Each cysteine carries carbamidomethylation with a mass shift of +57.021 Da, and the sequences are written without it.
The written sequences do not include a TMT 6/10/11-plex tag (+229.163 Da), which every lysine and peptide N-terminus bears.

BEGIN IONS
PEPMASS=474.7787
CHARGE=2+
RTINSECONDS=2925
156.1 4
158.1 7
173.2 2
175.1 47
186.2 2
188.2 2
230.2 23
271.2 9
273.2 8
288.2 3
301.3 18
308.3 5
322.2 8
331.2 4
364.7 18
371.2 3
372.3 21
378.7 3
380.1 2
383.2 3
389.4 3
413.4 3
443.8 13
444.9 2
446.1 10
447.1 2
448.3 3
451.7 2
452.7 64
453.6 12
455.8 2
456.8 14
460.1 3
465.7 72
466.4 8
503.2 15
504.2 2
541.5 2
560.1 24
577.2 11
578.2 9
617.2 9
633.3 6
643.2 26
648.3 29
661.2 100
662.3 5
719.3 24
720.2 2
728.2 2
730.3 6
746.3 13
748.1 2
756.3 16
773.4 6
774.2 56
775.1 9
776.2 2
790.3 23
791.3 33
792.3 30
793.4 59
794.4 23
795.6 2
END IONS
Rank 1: AAMGTIR, probability 95%
Formula: C37[13C]4H74N11[15N]O11S
Monoisotopic mass: 947.5425 Da
Intensity explained: 53%
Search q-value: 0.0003
Precursor neutral mass: 947.543 Da
Order not shown by the fragments: none
Marked peaks: 661.2: b5, 465.7: p-H2O^2, 774.2: b6, 175.1: y1, 648.3: y6, 643.2: b5-H2O, 560.1: b4, 372.3: b2, 301.3: b1, 756.3: b6-H2O, 503.2: b3, 577.2: y5, 446.1: y4, 775.1: b6 isotope, 271.2: y2-NH3, 273.2: a1, 158.1: y1-NH3, 633.3: a5, 662.3: b5 isotope, 371.2: y3-H2O, 389.4: y3, 288.2: y2, 504.2: b3 isotope, 447.1: y4 isotope

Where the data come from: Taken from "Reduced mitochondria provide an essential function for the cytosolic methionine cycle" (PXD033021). Organism(s): Paratrimastix pyriformis. Recorded for this sample: material: cells; tmt channels: differential centrifugation subcellular fractions (LOPIT). Protease: trypsin. Instrument: Orbitrap Fusion, CID. Low-resolution MS/MS; allow 0.5 m/z on fragment masses.